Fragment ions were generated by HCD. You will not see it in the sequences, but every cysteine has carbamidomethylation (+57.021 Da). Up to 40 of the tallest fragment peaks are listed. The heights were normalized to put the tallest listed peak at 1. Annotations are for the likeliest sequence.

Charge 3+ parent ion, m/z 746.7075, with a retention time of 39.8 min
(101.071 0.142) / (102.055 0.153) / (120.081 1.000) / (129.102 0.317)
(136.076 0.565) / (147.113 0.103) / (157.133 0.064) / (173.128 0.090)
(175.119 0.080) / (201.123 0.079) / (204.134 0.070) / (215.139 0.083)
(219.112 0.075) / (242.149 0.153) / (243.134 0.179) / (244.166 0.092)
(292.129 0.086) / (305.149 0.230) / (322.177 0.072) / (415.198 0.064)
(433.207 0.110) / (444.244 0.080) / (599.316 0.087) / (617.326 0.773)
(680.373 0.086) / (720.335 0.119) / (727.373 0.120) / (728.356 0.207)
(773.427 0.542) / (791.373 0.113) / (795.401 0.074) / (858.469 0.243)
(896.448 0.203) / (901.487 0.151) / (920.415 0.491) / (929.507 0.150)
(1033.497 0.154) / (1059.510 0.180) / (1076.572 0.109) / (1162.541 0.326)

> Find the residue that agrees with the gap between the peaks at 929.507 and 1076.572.
Peak-to-peak difference 147.065; matches phenylalanine (F), residue mass 147.068.

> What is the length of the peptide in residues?
The peptide has 20 residues.

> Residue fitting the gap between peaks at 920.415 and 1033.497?
Delta = 113.082; match: leucine or isoleucine (L/I) (residue mass 113.084).

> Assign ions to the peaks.
147.113 y1 +K, 204.134 y2 +G, 617.326 y6, 858.469 y8 +IQ, 929.507 y9 +A, 1076.572 y10 +F, 720.335 b6, 791.373 b7 +A, 920.415 b8 +E, 1033.497 b9 +L, 1162.541 b10 +E, 129.102 y1-H2O, 599.316 y6-H2O, 727.373 y7-H2O, 728.356 y7-NH3, 120.081 b2-NH3²⁺, 173.128 int. VT-CO, 201.123 int. VT, 215.139 int. EL-CO, 219.112 int. FA, 242.149 int. IQ, 243.134 int. EL, 101.071 imm Q, 102.055 imm E

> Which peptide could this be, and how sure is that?
1. RVTTM(ox)DAELEFAIQPNTTGK (99%)

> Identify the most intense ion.
m/z 120.081, ion b2-NH3²⁺, the first 2 residues (RV), charge 2+ after loss of ammonia.